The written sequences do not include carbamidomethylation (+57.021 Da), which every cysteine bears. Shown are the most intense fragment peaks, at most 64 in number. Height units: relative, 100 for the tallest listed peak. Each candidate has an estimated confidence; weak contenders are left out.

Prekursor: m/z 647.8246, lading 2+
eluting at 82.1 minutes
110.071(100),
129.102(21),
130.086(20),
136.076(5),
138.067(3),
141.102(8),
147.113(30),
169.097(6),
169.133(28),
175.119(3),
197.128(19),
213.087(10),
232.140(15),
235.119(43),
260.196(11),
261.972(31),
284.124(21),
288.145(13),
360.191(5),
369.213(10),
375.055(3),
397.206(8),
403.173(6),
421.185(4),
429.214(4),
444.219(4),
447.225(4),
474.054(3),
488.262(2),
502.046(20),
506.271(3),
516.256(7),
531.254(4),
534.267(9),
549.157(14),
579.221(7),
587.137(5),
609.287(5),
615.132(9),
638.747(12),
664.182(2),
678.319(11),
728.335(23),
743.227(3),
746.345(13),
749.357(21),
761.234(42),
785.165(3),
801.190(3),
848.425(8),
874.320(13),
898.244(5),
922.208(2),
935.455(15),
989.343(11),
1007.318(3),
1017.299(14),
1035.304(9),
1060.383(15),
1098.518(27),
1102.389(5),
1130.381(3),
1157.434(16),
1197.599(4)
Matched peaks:
* 175.119 = y1 +R
* 232.140 = y2 +G
* 444.219 = y4 +PD
* 531.254 = y5 +S
* 678.319 = y6 +F
* 749.357 = y7 +A
* 848.425 = y8 +V
* 935.455 = y9 +S
* 1098.518 = y10 +Y
* 1197.599 = y11 +V
* 197.128 = b2 +PV
* 360.191 = b3 +Y
* 447.225 = b4 +S
* 429.214 = b4-H2O
* 169.133 = a2
* 136.076 = Imm-Y
Sequence: PVYSVAFSPDGR
Assignment confidence: confident
Molecular formula: C59H87N15O18
Theoretical neutral mass: 1293.6354 Da
Error: -0.5 ppm
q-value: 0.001
Protein match: F-box-like/WD repeat-containing protein TBL1XR1 (Tbl1xr1, Q8BHJ5)
Species: Mus musculus
Cleavage: one end was not made by the enzyme

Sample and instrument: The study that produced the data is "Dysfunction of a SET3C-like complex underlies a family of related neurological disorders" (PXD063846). Material from Mus musculus was analysed. Proteolytic enzyme: trypsin. Peptides were fragmented with HCD.